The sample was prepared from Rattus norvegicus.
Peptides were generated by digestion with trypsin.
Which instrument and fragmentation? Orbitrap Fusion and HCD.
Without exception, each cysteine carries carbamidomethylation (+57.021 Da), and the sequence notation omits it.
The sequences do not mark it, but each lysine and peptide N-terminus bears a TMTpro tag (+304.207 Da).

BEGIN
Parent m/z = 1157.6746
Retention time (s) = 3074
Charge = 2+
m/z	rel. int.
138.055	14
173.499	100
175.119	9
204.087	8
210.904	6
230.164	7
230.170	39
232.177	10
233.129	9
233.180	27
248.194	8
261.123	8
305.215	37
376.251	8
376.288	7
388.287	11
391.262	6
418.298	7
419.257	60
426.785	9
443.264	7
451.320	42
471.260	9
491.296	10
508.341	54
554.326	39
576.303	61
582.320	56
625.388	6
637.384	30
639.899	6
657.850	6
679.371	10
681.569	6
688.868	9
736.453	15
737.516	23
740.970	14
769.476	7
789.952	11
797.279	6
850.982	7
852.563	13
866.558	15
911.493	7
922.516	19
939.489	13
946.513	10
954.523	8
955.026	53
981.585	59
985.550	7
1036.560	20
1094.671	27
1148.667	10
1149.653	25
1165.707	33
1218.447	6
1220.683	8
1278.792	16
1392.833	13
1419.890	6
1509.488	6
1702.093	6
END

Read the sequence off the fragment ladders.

The precursor at m/z 1157.6746, charge 2+, has a neutral mass of 2313.335 Da.

y series, read from the C-terminus, starting from water plus a proton (19.018):
y1 451.320: +432.302 = K(+304.21)
y2 508.341: +57.021 = G
y3 637.384: +129.043 = E
y4 736.453: +99.069 = V
y? 922.516: +186.063 = tentatively W, or A + D, or E + G, order unknown
y? 1036.560: +114.044 = N
y? 1149.653: +113.093 = L/I
y? 1220.683: +71.030 = A
Delta mass, final y ion to intact peptide (MH+): 1093.66 = a gap, left open

b series, reading in from the N-terminus, initial value a proton (1.007):
b1 737.516: +736.509 = K(+304.21) with the terminal +304.21
b2 866.558: +129.042 = E
b3 981.585: +115.027 = D
b4 1094.671: +113.086 = L/I
b5 1165.707: +71.036 = A
b6 1278.792: +113.085 = L/I
b7 1392.833: +114.041 = N

So far the sequence reads KEDLALN[186.063 Da]VEGK, with masses in place of the unread parts. L stands for leucine or isoleucine, which have the same mass.

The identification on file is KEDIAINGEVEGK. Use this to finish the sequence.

186.063: GE, 186.064 by calculation
Calculated mass 2313.336 Da; observed 2313.335 Da.

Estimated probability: 0.99
Annotated peaks: tag ion (305.215) | y1 (451.320) | y2 (508.341) | y3 (637.384) | b6 2+ (639.899) | y4 (736.453) | b1 (737.516) | b9 2+ (789.952) | b2 (866.558) | y6 (922.516) | b3 (981.585) | y7 (1036.560) | b4 (1094.671) | prec-H2O 2+ (1148.667) | y8 (1149.653) | b5 (1165.707) | y9 (1220.683) | b6 (1278.792) | b7 (1392.833)